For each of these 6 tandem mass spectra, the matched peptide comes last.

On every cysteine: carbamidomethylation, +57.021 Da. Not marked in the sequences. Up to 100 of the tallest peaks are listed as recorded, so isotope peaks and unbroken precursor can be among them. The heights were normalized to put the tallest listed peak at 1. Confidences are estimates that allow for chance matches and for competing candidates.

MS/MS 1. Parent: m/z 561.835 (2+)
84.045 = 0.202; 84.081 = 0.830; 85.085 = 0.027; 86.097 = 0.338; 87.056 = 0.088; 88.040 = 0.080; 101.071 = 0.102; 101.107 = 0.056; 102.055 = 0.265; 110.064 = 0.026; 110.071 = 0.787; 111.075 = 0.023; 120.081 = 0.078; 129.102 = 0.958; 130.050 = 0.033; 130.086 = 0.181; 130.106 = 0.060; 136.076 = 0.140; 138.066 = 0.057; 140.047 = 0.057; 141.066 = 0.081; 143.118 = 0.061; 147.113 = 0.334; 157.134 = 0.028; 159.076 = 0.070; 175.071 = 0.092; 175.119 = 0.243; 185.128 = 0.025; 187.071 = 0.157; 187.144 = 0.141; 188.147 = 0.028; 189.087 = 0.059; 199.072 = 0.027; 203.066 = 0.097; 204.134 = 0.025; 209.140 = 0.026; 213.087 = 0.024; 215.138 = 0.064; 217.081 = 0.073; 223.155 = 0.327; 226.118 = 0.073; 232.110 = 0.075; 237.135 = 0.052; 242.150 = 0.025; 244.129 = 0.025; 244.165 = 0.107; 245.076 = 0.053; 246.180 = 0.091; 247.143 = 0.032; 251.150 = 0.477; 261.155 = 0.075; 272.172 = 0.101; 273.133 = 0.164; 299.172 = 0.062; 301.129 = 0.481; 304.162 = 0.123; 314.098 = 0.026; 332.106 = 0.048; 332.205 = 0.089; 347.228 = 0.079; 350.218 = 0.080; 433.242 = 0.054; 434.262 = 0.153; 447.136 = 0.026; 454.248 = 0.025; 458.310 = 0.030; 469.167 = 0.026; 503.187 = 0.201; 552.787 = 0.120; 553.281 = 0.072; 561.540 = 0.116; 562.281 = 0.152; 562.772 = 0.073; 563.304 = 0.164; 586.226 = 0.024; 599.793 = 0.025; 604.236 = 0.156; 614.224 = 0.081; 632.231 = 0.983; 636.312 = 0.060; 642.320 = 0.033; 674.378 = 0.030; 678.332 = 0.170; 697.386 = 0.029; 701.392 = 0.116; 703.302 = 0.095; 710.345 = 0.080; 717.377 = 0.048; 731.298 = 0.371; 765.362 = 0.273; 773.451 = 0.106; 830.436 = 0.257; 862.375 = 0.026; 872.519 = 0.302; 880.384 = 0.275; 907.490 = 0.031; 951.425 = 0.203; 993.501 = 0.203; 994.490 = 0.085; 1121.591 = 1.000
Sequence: HLVVIQTANK
Probability correct: 99%
Formula: C50H87N15O14; Theoretical neutral mass: 1121.6557 Da; Bonds covered: 6 of 9; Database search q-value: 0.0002; Protein: Elongation factor-like 1 (NEMVEDRAFT_v1g242394, A7S2I1); Position in protein: 723-732
Peak assignments: 84.045 = immonium Q-NH3, 84.081 = immonium K-NH3, 85.085 = immonium K-NH3 iso1, 86.097 = immonium L/I, 87.056 = immonium N, 101.071 = immonium Q, 101.107 = immonium K, 110.071 = immonium H, 111.075 = immonium H iso1, 129.102 = y1-H2O, 130.086 = y1-NH3, 130.106 = y1-H2O iso1, 147.113 = y1, 223.155 = a2, 244.129 = y2-NH3, 251.150 = b2, 261.155 = y2, 332.205 = b3-H2O, 350.218 = b3, 433.242 = y4, 674.378 = y6, 773.451 = y7, 872.519 = y8

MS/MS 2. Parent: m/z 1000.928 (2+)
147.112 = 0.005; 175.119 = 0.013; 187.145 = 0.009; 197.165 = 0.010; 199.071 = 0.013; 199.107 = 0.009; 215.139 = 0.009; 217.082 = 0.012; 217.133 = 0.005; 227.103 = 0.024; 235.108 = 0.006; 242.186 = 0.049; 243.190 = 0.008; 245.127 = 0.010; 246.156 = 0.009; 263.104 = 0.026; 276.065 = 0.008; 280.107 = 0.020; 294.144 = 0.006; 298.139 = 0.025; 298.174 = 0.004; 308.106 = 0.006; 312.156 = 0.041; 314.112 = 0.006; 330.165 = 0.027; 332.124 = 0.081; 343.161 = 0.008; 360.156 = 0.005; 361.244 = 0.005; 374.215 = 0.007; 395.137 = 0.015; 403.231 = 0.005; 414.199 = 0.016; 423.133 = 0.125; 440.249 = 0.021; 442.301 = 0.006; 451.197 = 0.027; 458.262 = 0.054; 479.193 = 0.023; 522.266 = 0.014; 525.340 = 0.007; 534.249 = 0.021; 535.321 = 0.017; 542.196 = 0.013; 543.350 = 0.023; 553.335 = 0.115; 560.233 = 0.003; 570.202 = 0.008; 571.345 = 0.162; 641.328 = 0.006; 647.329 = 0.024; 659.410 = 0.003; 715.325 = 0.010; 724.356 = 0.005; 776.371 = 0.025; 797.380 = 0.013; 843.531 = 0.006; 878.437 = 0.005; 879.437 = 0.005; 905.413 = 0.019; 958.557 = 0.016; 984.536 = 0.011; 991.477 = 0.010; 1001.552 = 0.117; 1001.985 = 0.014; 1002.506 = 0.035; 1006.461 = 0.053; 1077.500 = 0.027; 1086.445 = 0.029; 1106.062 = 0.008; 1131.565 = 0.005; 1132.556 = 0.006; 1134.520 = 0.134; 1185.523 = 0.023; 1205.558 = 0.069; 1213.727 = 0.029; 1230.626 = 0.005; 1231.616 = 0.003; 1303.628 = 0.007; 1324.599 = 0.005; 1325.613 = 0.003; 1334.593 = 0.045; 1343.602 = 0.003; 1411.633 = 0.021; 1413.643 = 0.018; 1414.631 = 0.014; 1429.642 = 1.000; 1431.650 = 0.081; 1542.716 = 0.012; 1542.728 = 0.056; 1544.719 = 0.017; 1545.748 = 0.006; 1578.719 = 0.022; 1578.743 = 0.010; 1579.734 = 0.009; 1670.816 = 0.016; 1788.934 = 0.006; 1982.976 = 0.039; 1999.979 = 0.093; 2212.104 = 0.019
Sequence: FDCFPEAGATEELCQAR
Probability correct: 99%
Formula: C84H125N23O30S2; Theoretical neutral mass: 1999.8404 Da; Bonds covered: 15 of 16; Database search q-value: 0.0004; Protein: P-type domain-containing protein (NEMVEDRAFT_v1g165897, A7S392); Position in protein: 7-23
Peak assignments: 175.119 = y1, 235.108 = a2, 246.156 = y2, 263.104 = b2, 298.139 = internal-PEA, 374.215 = y3, 395.137 = a3, 423.133 = b3, 534.249 = y4, 570.202 = b4, 647.329 = y5, 776.371 = y6, 905.413 = y7, 1006.461 = y8, 1077.500 = y9, 1134.520 = y10, 1205.558 = y11, 1334.593 = y12, 1413.643 = y13-H2O, 1431.650 = y13, 1578.719 = y14, 1579.734 = y14 iso1

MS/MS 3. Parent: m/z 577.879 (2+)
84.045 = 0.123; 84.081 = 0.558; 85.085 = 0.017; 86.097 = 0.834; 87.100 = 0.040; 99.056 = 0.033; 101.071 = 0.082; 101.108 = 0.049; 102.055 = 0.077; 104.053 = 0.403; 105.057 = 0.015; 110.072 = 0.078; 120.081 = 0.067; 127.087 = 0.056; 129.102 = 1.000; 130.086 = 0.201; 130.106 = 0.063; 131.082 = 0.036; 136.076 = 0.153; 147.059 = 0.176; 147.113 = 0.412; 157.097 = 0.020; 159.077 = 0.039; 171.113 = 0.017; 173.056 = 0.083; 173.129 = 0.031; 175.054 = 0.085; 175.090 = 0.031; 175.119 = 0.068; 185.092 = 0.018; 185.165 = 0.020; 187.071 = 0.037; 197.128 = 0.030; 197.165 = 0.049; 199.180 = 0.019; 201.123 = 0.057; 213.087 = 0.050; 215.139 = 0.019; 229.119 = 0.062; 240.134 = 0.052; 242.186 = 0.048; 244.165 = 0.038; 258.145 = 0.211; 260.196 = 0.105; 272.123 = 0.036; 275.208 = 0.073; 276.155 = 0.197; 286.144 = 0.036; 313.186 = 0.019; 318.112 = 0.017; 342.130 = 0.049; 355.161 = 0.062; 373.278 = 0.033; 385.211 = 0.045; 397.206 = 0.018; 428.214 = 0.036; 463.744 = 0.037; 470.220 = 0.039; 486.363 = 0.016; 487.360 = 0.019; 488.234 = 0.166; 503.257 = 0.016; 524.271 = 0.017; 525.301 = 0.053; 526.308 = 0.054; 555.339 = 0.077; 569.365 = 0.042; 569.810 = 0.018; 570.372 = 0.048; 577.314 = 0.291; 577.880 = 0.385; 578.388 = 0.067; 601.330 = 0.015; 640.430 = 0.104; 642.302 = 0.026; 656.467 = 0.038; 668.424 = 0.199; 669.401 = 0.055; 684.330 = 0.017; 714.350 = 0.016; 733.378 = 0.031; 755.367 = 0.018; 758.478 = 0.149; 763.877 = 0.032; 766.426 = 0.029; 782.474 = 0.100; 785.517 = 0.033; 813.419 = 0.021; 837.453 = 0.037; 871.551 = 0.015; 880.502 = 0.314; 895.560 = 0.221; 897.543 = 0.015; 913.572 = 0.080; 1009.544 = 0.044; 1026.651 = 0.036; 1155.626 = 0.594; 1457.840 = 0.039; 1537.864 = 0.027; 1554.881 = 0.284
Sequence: KLQEGILLIK
Probability correct: 99%
Formula: C54H99N13O14; Theoretical neutral mass: 1153.7434 Da; Bonds covered: 8 of 9; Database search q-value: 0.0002; Protein: Gamma-soluble NSF attachment protein (NEMVEDRAFT_v1g245363, A7SHU4); Position in protein: 7-16
Peak assignments: 84.045 = immonium E-H2O, 84.081 = immonium K-NH3, 85.085 = immonium K-NH3 iso1, 86.097 = immonium L/I, 87.100 = immonium L/I iso1, 101.071 = immonium Q, 101.108 = a1, 102.055 = immonium E, 129.102 = y1-H2O, 130.086 = y1-NH3, 130.106 = y1-H2O iso1, 147.113 = y1, 242.186 = b2, 260.196 = y2, 373.278 = y3, 428.214 = internal-LQEG, 486.363 = y4, 569.365 = p-NH3++, 577.880 = p++, 656.467 = y6, 669.401 = b6, 782.474 = b7, 785.517 = y7, 895.560 = b8, 913.572 = y8, 1026.651 = y9

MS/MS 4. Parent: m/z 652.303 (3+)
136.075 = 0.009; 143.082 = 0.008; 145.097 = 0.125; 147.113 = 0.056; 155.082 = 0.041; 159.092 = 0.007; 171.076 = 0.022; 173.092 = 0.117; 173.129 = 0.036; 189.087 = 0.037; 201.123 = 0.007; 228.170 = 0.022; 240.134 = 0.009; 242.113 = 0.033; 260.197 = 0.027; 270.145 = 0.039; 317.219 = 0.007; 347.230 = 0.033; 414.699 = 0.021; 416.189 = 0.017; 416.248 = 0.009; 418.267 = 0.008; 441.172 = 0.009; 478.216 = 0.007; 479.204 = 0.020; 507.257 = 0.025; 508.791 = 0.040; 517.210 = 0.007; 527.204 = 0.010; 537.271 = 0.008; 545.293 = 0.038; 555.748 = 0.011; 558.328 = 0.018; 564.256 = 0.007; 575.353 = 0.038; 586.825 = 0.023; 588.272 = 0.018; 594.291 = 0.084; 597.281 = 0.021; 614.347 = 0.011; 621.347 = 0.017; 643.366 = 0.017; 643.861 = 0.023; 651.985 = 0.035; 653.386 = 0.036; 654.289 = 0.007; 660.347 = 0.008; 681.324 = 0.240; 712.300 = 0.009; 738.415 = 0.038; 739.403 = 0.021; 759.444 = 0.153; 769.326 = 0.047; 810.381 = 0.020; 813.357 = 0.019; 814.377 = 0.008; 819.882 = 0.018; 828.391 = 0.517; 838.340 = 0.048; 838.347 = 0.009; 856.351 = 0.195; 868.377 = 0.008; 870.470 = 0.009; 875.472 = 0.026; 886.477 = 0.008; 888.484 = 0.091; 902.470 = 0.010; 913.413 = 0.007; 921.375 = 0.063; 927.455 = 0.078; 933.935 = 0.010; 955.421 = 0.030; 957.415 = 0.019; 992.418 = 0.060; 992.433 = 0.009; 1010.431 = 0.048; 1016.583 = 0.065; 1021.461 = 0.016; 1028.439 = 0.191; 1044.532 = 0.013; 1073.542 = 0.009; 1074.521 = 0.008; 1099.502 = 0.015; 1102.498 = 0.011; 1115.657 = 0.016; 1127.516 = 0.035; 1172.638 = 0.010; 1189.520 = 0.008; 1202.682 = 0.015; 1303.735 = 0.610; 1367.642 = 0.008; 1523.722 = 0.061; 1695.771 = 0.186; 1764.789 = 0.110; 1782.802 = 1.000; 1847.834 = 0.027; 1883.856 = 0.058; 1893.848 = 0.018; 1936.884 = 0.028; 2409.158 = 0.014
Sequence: ATSGDRPNNDVFSSCSLK
Probability correct: 99%
Formula: C79H127N25O31S; Theoretical neutral mass: 1953.8851 Da; Bonds covered: 15 of 17; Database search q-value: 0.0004
Peak assignments: 145.097 = a2, 147.113 = y1, 155.082 = b2-H2O, 171.076 = internal-TS-H2O, 173.092 = b2, 173.129 = internal-SL-CO, 189.087 = internal-TS, 201.123 = internal-SL, 242.113 = b3-H2O, 260.197 = y2, 347.230 = y3, 414.699 = y7++, 416.189 = internal-SGDR, 441.172 = internal-PNND, 507.257 = y4, 555.748 = b11-NH3++, 564.256 = b11++, 588.272 = b6, 594.291 = y5, 681.324 = y6, 810.381 = y7-H2O, 819.882 = y14++, 828.391 = y7, 913.413 = b9, 927.455 = y8, 1010.431 = b10-H2O, 1028.439 = b10, 1127.516 = b11, 1523.722 = y13, 1695.771 = y15, 1764.789 = y16-H2O, 1782.802 = y16, 1883.856 = y17

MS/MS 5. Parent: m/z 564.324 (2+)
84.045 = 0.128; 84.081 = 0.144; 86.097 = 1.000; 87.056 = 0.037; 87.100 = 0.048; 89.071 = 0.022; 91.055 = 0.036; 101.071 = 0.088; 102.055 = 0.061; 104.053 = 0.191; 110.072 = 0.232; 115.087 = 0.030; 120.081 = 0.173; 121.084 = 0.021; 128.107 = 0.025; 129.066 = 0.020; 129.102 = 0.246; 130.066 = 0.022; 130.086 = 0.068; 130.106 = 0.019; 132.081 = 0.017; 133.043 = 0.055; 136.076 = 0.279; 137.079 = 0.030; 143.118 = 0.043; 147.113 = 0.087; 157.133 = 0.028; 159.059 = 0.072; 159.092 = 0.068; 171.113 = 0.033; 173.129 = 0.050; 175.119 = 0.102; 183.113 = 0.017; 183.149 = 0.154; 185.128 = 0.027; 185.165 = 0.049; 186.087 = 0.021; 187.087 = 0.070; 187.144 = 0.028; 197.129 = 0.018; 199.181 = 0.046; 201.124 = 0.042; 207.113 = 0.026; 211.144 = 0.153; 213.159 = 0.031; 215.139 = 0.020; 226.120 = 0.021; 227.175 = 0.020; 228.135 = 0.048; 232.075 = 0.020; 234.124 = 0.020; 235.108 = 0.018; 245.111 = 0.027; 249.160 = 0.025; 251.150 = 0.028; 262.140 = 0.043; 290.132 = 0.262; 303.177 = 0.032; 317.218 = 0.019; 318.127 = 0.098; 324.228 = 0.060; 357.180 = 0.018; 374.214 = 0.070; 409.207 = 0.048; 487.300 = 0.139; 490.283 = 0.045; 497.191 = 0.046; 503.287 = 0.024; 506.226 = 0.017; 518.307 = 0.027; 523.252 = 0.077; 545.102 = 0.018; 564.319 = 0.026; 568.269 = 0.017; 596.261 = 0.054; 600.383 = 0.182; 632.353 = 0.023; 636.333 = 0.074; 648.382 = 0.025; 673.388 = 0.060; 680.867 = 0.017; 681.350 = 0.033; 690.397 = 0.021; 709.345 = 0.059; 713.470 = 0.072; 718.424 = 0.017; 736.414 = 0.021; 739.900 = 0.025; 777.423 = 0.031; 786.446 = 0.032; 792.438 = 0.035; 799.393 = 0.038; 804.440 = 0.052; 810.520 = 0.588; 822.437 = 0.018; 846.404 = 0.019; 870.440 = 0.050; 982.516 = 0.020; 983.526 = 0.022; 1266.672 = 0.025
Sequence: MWPLILAGAR
Probability correct: 99%
Formula: C53H86N14O11S; Theoretical neutral mass: 1126.6321 Da; Bonds covered: 7 of 9; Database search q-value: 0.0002; Protein: Small integral membrane protein 12 (NEMVEDRAFT_v1g236781, A7RZM5); Position in protein: 1-10
Peak assignments: 86.097 = immonium L/I, 87.100 = immonium L/I iso1, 101.071 = internal-AG-CO, 104.053 = immonium M, 129.066 = internal-AG, 157.133 = internal-LA-CO, 159.092 = immonium W, 175.119 = y1, 183.149 = internal-PL-CO, 185.128 = internal-LA, 199.181 = internal-LI-CO, 211.144 = internal-PL, 227.175 = internal-LI, 290.132 = a2, 303.177 = y3, 318.127 = b2, 324.228 = internal-PLI, 374.214 = y4, 487.300 = y5, 564.319 = p++, 600.383 = y6, 713.470 = y7, 736.414 = b6-H2O, 810.520 = y8

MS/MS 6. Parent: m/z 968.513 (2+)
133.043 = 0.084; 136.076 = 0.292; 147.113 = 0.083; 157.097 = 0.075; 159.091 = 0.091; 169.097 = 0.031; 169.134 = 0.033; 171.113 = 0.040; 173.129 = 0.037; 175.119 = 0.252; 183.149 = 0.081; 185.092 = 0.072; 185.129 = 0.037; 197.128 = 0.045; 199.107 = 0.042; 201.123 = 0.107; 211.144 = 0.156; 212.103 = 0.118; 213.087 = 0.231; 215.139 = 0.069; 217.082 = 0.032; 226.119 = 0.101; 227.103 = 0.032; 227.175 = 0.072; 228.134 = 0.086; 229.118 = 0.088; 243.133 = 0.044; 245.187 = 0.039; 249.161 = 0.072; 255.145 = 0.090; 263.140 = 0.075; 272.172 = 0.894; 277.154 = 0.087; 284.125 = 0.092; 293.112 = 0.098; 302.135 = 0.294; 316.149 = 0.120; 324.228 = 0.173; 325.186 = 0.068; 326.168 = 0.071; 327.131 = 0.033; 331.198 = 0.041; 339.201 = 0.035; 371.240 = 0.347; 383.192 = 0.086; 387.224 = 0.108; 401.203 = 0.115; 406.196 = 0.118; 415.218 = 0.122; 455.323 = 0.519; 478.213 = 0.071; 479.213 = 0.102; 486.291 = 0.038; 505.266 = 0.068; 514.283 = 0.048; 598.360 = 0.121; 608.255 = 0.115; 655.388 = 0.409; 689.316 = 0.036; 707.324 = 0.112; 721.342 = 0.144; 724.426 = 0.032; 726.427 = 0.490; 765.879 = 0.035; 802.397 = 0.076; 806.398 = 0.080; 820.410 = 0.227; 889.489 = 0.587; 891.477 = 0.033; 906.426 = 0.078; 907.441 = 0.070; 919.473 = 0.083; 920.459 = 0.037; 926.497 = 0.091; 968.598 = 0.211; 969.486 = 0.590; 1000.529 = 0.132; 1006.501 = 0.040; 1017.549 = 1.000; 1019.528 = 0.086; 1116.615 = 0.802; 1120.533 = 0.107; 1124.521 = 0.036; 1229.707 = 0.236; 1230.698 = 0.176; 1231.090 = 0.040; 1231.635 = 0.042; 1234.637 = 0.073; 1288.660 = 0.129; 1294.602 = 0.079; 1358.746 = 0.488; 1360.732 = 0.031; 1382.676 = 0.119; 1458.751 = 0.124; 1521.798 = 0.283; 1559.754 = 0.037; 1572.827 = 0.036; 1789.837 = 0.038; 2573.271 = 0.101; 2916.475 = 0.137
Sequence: VSDLYELVQYAGNIVPR
Probability correct: 99%
Formula: C88H138N22O27; Theoretical neutral mass: 1935.0102 Da; Bonds covered: 13 of 16; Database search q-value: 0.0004; Protein: Vacuolar protein sorting-associated protein 35 (NEMVEDRAFT_v1g161846, A7RRD4); Position in protein: 62-78
Peak assignments: 136.076 = immonium Y, 169.097 = b2-H2O, 169.134 = internal-VP-CO, 175.119 = y1, 197.128 = internal-VP, 201.123 = internal-DL-CO, 215.139 = internal-EL-CO, 228.134 = internal-VQ, 229.118 = internal-DL, 243.133 = internal-EL, 249.161 = internal-LY-CO, 255.145 = y2-NH3, 272.172 = y2, 277.154 = internal-LY, 284.125 = b3-H2O, 293.112 = internal-YE, 302.135 = b3, 316.149 = internal-SDL, 371.240 = y3, 387.224 = a4, 406.196 = internal-LYE, 415.218 = b4, 479.213 = internal-SDLY, 505.266 = internal-YELV, 598.360 = y5, 655.388 = y6, 689.316 = b6-H2O, 707.324 = b6, 726.427 = y7, 802.397 = b7-H2O, 820.410 = b7, 889.489 = y8, 891.477 = a8, 919.473 = b8, 1000.529 = y9-NH3, 1017.549 = y9, 1116.615 = y10, 1229.707 = y11, 1358.746 = y12, 1521.798 = y13

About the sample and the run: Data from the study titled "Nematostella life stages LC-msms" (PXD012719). Sample source (organism): Nematostella vectensis. Protease for the digest: trypsin. Instrument | Q Exactive. Fragment m/z values are singly charged equivalents where a charge could be assigned, and as recorded otherwise.